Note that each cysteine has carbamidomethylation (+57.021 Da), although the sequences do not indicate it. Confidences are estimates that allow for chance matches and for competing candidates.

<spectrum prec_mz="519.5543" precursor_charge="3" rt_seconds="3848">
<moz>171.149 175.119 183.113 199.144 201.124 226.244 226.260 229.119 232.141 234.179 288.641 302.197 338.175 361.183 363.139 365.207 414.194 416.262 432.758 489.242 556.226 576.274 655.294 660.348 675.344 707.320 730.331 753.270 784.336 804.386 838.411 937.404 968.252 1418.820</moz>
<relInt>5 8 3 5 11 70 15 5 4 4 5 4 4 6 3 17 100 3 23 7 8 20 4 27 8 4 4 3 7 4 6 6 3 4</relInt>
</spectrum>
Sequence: DIES[+79.9663]EVEVSQEGR
Match confidence: 99%
Observed mass: 1555.641 Da | Residues whose order the peaks leave open: D1-I2, E3-V6
Ion assignments:
175.12,y1
232.14,y2
361.18,y3
489.24,y4
576.27,y5
288.64,y5²⁺
675.34,y6
338.18,y6²⁺
804.39,y7
229.12,b2
753.27,b6
556.23,b5-H3PO4
655.29,b6-H3PO4
784.34,b7-H3PO4
201.12,a2

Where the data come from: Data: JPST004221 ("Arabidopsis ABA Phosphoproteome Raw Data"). Biological source: Arabidopsis thaliana. Enzyme: trypsin. Mass spectrometer Q Exactive, fragmentation HCD.